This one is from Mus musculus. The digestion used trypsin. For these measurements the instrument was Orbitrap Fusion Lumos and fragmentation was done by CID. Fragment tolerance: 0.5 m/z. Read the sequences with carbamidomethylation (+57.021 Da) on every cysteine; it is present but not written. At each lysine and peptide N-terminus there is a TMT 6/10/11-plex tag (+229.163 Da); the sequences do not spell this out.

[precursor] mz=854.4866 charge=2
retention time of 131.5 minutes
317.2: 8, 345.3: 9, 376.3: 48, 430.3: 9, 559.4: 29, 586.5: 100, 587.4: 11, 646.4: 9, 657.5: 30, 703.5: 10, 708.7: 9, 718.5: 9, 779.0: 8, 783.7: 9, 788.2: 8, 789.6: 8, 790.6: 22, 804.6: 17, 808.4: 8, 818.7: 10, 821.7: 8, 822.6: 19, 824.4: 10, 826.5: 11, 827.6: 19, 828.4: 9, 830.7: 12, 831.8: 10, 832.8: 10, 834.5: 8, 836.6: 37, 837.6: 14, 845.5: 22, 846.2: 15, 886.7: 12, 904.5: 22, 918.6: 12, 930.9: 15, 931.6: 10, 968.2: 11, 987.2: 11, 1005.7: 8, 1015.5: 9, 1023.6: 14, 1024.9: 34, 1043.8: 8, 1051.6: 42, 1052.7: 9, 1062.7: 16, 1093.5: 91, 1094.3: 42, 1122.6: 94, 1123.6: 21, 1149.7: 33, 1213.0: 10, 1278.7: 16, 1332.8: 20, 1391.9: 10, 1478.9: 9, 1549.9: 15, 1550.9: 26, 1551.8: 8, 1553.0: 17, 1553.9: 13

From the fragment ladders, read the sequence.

Precursor m/z 854.4866 at 2+ works out to 1706.959 Da neutral mass.

From the C-terminus, the y series, with water plus one proton (19.018) as its origin:
y1 376.3: +357.3 = K(+229.16)
y3 586.5: +210.2 = possibly L/I + P (order not shown)
y4 657.5: +71.0 = A
y5 804.6: +147.1 = F
y6 918.6: +114.0 = N
y7 1005.7: +87.1 = S
y8 1062.7: +57.0 = G
y9 1149.7: +87.0 = S
y10 1278.7: +129.0 = E
y11 1391.9: +113.2 = L/I
Interval from the last y ion to the full peptide (MH+): 316.1 = S with the terminal +229.16

b ions read from the N-terminal end; the starting point is a proton (1.007):
b1 317.2: +316.2 = S with the terminal +229.16
b2 430.3: +113.1 = L/I
b3 559.4: +129.1 = E
b4 646.4: +87.0 = S
b5 703.5: +57.1 = G
b6 790.6: +87.1 = S
b7 904.5: +113.9 = N
b8 1051.6: +147.1 = F
b9 1122.6: +71.0 = A
b11 1332.8: +210.2 = possibly L/I + P (order not shown)
Difference between MH+ less water and the last b ion: 357.2 = K(+229.16)

Result: SLESGSNFA{210.2}K, incomplete where a mass is shown. L stands for leucine or isoleucine, which have the same mass.

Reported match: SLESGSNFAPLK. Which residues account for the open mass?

210.2: PL, 210.137 by calculation
Its calculated mass is 1706.961 Da, and the precursor gives 1706.959.

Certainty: almost certain
Marked peaks: y3 586.5, b9 1122.6, y1 376.3, b8 1051.6, y9 1149.7, y4 657.5, b3 559.4, b7 904.5, b6 790.6, prec-H2O 2+ 845.5, b9 13C 1123.6, b11 1332.8, y5 804.6, y10 1278.7, y8 1062.7, a8 1023.6, y6 918.6, y3 13C 587.4, b5 703.5, y11 1391.9, b2 430.3, b4 646.4, b8 13C 1052.7, y7 1005.7, b1 317.2